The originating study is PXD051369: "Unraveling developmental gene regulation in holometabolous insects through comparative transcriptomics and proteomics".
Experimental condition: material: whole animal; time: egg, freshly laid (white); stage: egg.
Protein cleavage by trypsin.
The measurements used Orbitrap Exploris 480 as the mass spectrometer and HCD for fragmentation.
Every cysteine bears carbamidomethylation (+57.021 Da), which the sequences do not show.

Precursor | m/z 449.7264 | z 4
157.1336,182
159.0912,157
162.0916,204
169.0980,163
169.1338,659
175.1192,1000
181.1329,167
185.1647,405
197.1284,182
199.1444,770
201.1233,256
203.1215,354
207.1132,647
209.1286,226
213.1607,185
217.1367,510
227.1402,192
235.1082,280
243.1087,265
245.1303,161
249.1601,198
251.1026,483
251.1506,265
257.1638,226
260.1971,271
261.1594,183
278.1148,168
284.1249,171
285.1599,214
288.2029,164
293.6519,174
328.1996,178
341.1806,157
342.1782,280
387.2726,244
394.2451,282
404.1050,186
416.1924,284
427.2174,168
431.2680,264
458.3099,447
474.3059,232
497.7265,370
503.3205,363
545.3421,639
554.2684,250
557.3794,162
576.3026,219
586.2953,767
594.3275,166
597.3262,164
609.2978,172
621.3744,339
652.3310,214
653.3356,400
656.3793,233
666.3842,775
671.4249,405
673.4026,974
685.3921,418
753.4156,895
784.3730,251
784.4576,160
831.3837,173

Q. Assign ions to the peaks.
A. 175.12 (y1 +R), 586.30 (y4 +HHH), 293.65 (y4++), 831.38 (y6 +NM), 416.19 (y6++), 497.73 (y7++ +Y), 554.27 (y8++ +L), 243.11 (b2 +QN), 342.18 (b3 +V)

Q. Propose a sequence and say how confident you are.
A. QNVYAILYNMHHHR (prob. 0.99)